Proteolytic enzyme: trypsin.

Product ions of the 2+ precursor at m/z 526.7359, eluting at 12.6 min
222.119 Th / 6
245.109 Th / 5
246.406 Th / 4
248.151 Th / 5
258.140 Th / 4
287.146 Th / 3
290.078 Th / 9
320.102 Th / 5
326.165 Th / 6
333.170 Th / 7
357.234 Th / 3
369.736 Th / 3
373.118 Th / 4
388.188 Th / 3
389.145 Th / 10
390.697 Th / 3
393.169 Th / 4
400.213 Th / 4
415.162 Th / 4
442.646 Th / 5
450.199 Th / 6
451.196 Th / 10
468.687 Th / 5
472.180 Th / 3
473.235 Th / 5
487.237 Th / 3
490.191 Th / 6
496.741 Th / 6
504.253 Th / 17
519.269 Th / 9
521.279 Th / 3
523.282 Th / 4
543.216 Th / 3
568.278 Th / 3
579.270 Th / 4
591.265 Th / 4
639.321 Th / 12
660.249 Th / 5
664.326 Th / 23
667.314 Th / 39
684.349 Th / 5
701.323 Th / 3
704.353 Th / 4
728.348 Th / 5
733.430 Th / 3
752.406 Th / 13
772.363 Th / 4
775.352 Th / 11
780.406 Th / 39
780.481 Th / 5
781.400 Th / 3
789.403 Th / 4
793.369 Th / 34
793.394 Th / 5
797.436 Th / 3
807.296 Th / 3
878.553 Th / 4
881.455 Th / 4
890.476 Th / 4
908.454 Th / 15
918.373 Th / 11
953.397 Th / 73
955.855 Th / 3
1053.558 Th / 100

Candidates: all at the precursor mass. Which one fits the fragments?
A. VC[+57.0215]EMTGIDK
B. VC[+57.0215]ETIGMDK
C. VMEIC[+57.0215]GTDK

The answer is B.

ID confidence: very high
Explained peaks:
y2-17: 245.11
b3: 389.15
y4: 450.20
y8-17(2+): 468.69
b4-18: 472.18
b4: 490.19
y6: 664.33
y7-18: 775.35
y7: 793.37
y8: 953.40